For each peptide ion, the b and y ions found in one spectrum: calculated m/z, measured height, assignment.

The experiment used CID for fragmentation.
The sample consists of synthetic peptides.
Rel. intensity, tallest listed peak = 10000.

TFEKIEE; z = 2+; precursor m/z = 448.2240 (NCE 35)
(148.06 500) y1,
(249.12 3201) b2,
(277.10 200) y2,
(374.70 200) b6^2,
(378.17 300) b3,
(390.19 400) y3,
(397.70 600) y6^2,
(506.26 100) b4,
(518.28 700) y4,
(619.34 500) b5,
(647.32 10000) y5,
(748.39 1600) b6,
(794.39 300) y6

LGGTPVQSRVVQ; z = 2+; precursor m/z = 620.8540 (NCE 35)
(228.13 400) b3,
(246.14 700) y2,
(329.18 1300) b4,
(345.21 200) y3,
(408.24 300) y7^2,
(426.23 200) b5,
(448.75 500) b9^2,
(456.77 3601) y8^2,
(498.29 1400) b10^2,
(501.31 600) y4,
(507.29 1600) y9^2,
(525.30 1000) b6,
(535.80 1000) y10^2,
(547.82 2100) b11^2,
(564.31 1000) y11^2,
(588.35 4099) y5,
(653.36 500) b7,
(716.40 2800) y6,
(740.39 800) b8,
(815.47 700) y7,
(896.49 500) b9,
(912.53 10000) y8,
(995.56 2100) b10,
(1013.57 200) y9,
(1070.60 100) y10,
(1094.63 3999) b11

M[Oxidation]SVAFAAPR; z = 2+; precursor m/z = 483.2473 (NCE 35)
(175.12 227) y1,
(207.63 227) y4^2,
(235.07 2159) b2,
(272.17 2159) y2,
(316.68 682) y6^2,
(334.14 5566) b3,
(343.21 2615) y3,
(366.21 227) y7^2,
(405.18 2046) b4,
(414.25 3408) y4,
(552.25 682) b5,
(561.31 4885) y5,
(623.29 795) b6,
(632.35 10000) y6,
(694.32 909) b7,
(731.42 2159) y7,
(818.45 341) y8

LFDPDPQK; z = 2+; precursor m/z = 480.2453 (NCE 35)
(261.16 3301) b2,
(350.17 200) y6^2,
(372.22 1600) y3,
(376.19 3701) b3,
(423.70 100) y7^2,
(584.30 5498) y5,
(588.27 1100) b5,
(699.33 10000) y6,
(813.38 300) b7,
(846.40 600) y7

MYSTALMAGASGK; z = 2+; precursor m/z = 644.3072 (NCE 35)
(204.13 300) y2,
(291.17 1100) y3,
(295.11 2400) b2,
(362.20 800) y4,
(382.14 800) b3,
(419.22 3601) y5,
(483.19 200) b4,
(490.26 3799) y6,
(497.26 200) y11^2,
(554.23 1899) b5,
(578.79 300) y12^2,
(621.30 5698) y7,
(667.31 1500) b6,
(734.39 7402) y8,
(798.35 1300) b7,
(805.42 3000) y9,
(869.39 1600) b8,
(906.47 2500) y10,
(926.41 700) b9,
(993.50 10000) y11,
(997.45 1300) b10,
(1084.48 900) b11,
(1156.57 900) y12

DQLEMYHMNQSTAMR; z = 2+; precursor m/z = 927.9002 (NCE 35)
(306.16 200) y2,
(357.18 400) b3,
(377.20 300) y3,
(469.71 300) y8^2,
(478.24 400) y4,
(486.22 800) b4,
(524.71 200) b8^2,
(538.24 700) y9^2,
(565.28 1200) y5,
(617.26 500) b5,
(619.77 400) y10^2,
(685.29 1300) y11^2,
(693.33 1100) y6,
(749.82 1200) y12^2,
(780.32 800) b6,
(806.36 2500) y13^2,
(807.38 4700) y7,
(870.39 3101) y14^2,
(917.38 1400) b7,
(938.42 5298) y8,
(1048.42 2000) b8,
(1075.48 10000) y9,
(1162.47 900) b9,
(1238.54 5601) y10,
(1290.52 1100) b10,
(1369.58 3201) y11,
(1377.56 300) b11,
(1478.60 200) b12,
(1498.62 1300) y12,
(1549.64 300) b13,
(1611.71 400) y13,
(1680.68 800) b14

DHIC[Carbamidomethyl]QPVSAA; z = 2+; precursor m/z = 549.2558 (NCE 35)
(248.12 2500) y3,
(376.16 227) b6^2,
(425.70 2500) b7^2,
(444.25 5000) y5,
(469.21 2273) b8^2,
(491.74 682) y9^2,
(504.73 10000) b9^2,
(526.21 1136) b4,
(572.30 682) y6,
(654.27 6138) b5,
(850.39 9546) b7,
(937.42 3635) b8

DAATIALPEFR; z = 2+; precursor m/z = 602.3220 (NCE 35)
(187.07 200) b2,
(258.11 400) b3,
(322.19 200) y2,
(359.16 1100) b4,
(472.24 2000) b5,
(473.77 600) y8^2,
(509.29 600) y9^2,
(543.28 3000) b6,
(548.28 10000) y4,
(656.36 4099) b7,
(661.37 4800) y5,
(732.40 8599) y6,
(845.49 2400) y7,
(946.54 1000) y8,
(1017.57 100) y9,
(1029.53 200) b10

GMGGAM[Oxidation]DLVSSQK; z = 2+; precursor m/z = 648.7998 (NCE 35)
(246.09 300) b3,
(275.17 400) y2,
(303.11 200) b4,
(362.20 2400) y3,
(374.15 600) b5,
(449.24 10000) y4,
(462.23 800) y8^2,
(497.75 600) y9^2,
(521.18 800) b6,
(526.26 500) y10^2,
(548.30 3799) y5,
(554.77 10000) y11^2,
(620.29 1100) y12^2,
(636.21 2400) b7,
(661.39 1600) y6,
(749.30 900) b8,
(776.41 3401) y7,
(848.36 4399) b9,
(923.45 3799) y8,
(935.40 1300) b10,
(994.49 1300) y9,
(1022.43 500) b11,
(1051.51 1100) y10,
(1108.53 2800) y11,
(1150.49 900) b12

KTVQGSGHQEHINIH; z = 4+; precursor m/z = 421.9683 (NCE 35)
(156.08 3794) y1,
(211.79 345) y5^3,
(229.14 690) b4^2,
(248.65 2069) y4^2,
(269.16 1379) y2,
(317.18 1035) y5^2,
(329.22 1724) b3,
(343.17 3447) y8^3,
(362.18 2069) y9^3,
(383.20 3794) y3,
(391.19 6206) y10^3,
(397.20 2759) b11^3,
(398.21 1379) b8^2,
(410.20 2069) y11^3,
(434.89 690) b12^3,
(445.73 1035) y7^2,
(452.88 3447) y12^3,
(457.28 345) b4,
(462.24 345) b9^2,
(472.90 3794) b13^3,
(485.91 4138) y13^3,
(496.29 5864) y4,
(510.60 2069) b14^3,
(514.30 10000) b5,
(519.59 6553) y14^3,
(526.76 1035) b10^2,
(542.77 4482) y9^2,
(586.28 5171) y10^2,
(595.29 3447) b11^2,
(601.33 345) b6,
(614.79 10000) y11^2,
(633.35 345) y5,
(651.83 345) b12^2,
(678.82 6206) y12^2,
(708.85 1379) b13^2

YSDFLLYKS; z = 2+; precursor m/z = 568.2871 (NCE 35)
(234.14 1500) y2,
(251.10 1300) b2,
(366.13 1000) b3,
(397.21 2900) y3,
(443.24 100) y7^2,
(486.76 300) y8^2,
(510.29 2600) y4,
(513.20 800) b4,
(515.77 4500) b8^2,
(623.38 2000) y5,
(626.28 4199) b5,
(739.37 6201) b6,
(770.44 1600) y6,
(885.47 5400) y7,
(902.43 10000) b7,
(972.50 1600) y8,
(1030.52 1600) b8

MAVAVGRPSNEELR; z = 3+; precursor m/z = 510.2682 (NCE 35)
(175.12 900) y1,
(203.08 1899) b2,
(288.20 300) y2,
(302.15 2100) b3,
(343.19 300) b7^2,
(373.19 1500) b4,
(374.19 300) y6^2,
(417.25 100) y3,
(422.71 200) y7^2,
(472.26 1801) b5,
(492.26 300) b10^2,
(500.76 400) y8^2,
(529.28 10000) b6,
(578.81 4099) y10^2,
(614.33 7598) y11^2,
(621.30 400) b12^2,
(663.86 7798) y12^2,
(699.38 2100) y13^2,
(844.42 200) y7

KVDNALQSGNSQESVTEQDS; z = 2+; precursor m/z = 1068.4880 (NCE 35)
(343.20 100) b3,
(349.14 800) y3,
(457.24 300) b4,
(478.18 400) y4,
(528.28 800) b5,
(579.23 3000) y5,
(641.36 2500) b6,
(678.29 600) y6,
(729.84 100) b14^2,
(765.33 1700) y7,
(769.42 5400) b7,
(779.38 200) b15^2,
(829.90 300) b16^2,
(856.45 2400) b8,
(894.37 2000) y8,
(913.47 900) b9,
(958.45 2600) b18^2,
(1015.97 4900) b19^2,
(1022.43 1000) y9,
(1027.52 2700) b10,
(1109.46 1100) y10,
(1114.55 1500) b11,
(1223.50 400) y11,
(1242.61 2500) b12,
(1280.52 1899) y12,
(1367.56 4800) y13,
(1371.65 4900) b13,
(1458.68 1600) b14,
(1495.61 2700) y14,
(1557.75 10000) b15,
(1608.70 1000) y15,
(1658.80 2400) b16,
(1679.74 300) y16,
(1787.84 2500) b17,
(1793.78 300) y17,
(1908.81 300) y18